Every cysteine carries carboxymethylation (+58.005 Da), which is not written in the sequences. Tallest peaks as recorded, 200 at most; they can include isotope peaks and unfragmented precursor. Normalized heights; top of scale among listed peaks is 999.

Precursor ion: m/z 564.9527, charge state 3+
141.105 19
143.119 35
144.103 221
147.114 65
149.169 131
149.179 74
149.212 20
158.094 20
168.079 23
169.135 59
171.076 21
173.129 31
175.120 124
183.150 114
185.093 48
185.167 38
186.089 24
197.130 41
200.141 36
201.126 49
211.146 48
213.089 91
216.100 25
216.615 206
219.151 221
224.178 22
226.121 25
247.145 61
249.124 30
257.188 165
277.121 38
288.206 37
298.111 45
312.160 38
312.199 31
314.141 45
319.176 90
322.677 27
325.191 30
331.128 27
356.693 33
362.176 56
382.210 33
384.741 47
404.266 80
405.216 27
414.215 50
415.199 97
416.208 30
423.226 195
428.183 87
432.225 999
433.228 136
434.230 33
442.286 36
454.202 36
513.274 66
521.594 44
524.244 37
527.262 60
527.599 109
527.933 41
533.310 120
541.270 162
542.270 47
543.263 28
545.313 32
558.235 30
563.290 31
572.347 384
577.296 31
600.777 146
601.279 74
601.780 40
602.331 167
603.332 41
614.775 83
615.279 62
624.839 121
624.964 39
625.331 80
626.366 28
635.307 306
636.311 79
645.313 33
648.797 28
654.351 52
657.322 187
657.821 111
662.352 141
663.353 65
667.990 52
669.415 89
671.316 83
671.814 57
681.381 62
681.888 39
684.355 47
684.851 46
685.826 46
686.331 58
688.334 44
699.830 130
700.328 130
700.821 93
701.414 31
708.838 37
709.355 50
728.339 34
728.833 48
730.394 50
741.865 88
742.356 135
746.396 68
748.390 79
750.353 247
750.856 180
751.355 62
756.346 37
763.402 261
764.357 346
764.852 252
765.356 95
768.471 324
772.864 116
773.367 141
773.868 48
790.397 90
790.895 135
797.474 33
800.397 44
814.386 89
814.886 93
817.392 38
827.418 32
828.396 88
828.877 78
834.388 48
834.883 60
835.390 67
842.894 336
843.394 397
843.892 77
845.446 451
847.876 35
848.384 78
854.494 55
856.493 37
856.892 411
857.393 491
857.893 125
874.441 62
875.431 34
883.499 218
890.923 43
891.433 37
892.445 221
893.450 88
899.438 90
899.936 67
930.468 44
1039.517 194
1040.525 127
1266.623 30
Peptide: LPDTNLFETEETRK, probability 0.90
PTMs: none
Molecular formula: C73H117N19O27
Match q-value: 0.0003
Measured neutral mass: 1691.836 Da
Order not fixed by the main ion series: T4-N5, T12-R13
Fragment assignments: y6 = 763.402; y7 = 892.445; y8 = 1039.517; b5 = 541.270; y5 = 662.352; y13 2+ iso1 = 790.895; y8 iso1 = 1040.525; y4 = 533.310; a2 = 183.150; y13 3+ iso1 = 527.599; y13 2+ = 790.397; y12 2+ = 741.865; y7 iso1 = 893.450; y3 = 404.266; a5 = 513.274; y1 = 147.114; y5 iso1 = 663.353; y7-H2O = 874.441; y13 3+ = 527.262; b6 = 654.351; b2 = 211.146; b5 iso1 = 542.270; y11 2+ = 684.355; y11 2+ iso1 = 684.851; b8 = 930.468; y13 3+ iso2 = 527.933; b5-NH3 = 524.244; y6 2+ = 382.210; y5-H2O 2+ = 322.677

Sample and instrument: Derived from Sus scrofa. Sample details: material: small intestinal submucosa; treatment: decellularized (commercial). Protein digestion was performed with trypsin. The instrument used was Orbitrap Fusion.